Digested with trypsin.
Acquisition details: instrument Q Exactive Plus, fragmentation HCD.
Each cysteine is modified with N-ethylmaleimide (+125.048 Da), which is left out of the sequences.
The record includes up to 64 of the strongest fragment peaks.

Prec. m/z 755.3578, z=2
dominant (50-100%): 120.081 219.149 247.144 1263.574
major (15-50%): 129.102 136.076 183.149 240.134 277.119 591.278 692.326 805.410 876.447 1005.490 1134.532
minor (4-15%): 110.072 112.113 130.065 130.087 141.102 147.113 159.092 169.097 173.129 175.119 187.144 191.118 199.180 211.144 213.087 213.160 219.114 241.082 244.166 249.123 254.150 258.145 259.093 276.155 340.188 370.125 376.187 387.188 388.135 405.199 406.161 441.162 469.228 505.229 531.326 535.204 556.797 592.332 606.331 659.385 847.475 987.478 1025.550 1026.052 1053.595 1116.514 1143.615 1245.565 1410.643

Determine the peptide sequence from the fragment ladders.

In neutral form, the 2+ precursor at m/z 755.3578 has a mass of 1508.701 Da.

Take water plus a proton (19.018) as the start and read the y series from the C-terminus:
y1 147.113: +128.095 = K
y2 276.155: +129.042 = E
y3 405.199: +129.044 = E
y4 591.278: +186.079 = W
y5 692.326: +101.048 = T
y6 805.410: +113.084 = L/I
y7 876.447: +71.037 = A
y8 1005.490: +129.043 = E
y9 1134.532: +129.042 = E
y10 1263.574: +129.042 = E
y11 1410.643: +147.069 = F
Remainder from the last y ion to MH+: 99.07 = V

From the N-terminus, the b series, with one proton (1.007) as its origin:
b2 247.144: +246.137 = possibly F + V (order not shown)
b3 376.187: +129.043 = E
b4 505.229: +129.042 = E

So the match is VFEEEALTWEEK, and its mass works out to 1508.703 Da. Note that the steps do not separate L from I.

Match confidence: 99%
Matched peaks: 219.149 (a2); 120.081 (imm. F); 1263.574 (y10); 247.144 (b2); 692.326 (y5); 876.447 (y7); 1134.532 (y9); 1005.490 (y8); 805.410 (y6); 277.119 (internal-FE); 129.102 (y1-18); 591.278 (y4); 147.113 (y1); 259.093 (internal-EE); 376.187 (b3); 1245.565 (y10-18); 241.082 (internal-EE-18); 276.155 (y2); 249.123 (internal-FE-28); 130.087 (y1-17); 159.092 (imm. W); 1410.643 (y11); 258.145 (y2-18); 387.188 (y3-18); 370.125 (internal-EEE-18); 406.161 (internal-FEE); 405.199 (y3); 1116.514 (y9-18); 505.229 (b4); 388.135 (internal-EEE); 535.204 (internal-FEEE); 987.478 (y8-18)